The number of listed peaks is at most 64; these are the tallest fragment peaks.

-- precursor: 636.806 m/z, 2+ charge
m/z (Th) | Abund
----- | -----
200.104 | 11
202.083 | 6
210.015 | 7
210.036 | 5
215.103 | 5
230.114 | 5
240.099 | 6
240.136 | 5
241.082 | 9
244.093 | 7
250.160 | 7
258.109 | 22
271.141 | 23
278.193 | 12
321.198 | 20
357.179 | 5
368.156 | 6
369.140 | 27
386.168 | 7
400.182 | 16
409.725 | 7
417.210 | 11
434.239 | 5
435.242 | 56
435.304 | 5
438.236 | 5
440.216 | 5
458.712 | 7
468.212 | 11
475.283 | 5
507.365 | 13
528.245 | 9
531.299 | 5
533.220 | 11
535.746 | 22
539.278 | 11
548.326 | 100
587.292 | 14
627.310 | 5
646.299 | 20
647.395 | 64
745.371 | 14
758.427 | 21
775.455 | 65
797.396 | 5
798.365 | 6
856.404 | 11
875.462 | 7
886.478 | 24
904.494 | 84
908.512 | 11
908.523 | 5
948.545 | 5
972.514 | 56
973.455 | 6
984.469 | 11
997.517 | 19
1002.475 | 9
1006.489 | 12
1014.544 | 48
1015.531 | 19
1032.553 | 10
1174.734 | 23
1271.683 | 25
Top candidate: AAQEQVLNAS(ph)R(+6)
Conf.: confident
Close rivals: none found
Formula: C42[13C]6H84N17O21P
Monoisotopic mass: 1271.5967 Da
Matched intensity: 54%
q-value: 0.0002
Taxon: Homo sapiens
Neutral mass: 1271.597 Da
Residues whose order the peaks leave open: A1-Q3, N8-R11
Ions assigned: 200.104 int. AQ; 230.114 int. QE-CO; 240.099 int. QE-H2O; 250.160 y2-H3PO4; 258.109 int. QE; 271.141 b3; 321.198 y3-H3PO4; 357.179 int. EQV; 368.156 int. QEQ-H2O; 386.168 int. QEQ; 400.182 b4; 435.242 y4-H3PO4; 528.245 b5; 533.220 y4; 548.326 y5-H3PO4; 627.310 b6; 646.299 y5; 647.395 y6-H3PO4; 745.371 y6; 775.455 y7-H3PO4; 856.404 y7-NH3; 904.494 y8-H3PO4; 984.469 y8-H2O; 1002.475 y8; 1032.553 y9-H3PO4

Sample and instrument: The sample under study is from Homo sapiens. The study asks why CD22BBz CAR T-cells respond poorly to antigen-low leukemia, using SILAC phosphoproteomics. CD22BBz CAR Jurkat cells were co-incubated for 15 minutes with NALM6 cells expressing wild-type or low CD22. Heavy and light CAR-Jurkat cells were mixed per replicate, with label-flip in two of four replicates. The proteins were cleaved with trypsin. Acquisition was done on Q Exactive HF-X. Peaks come from MaxQuant's processed lists, in which most multiply charged fragments are given as 1+.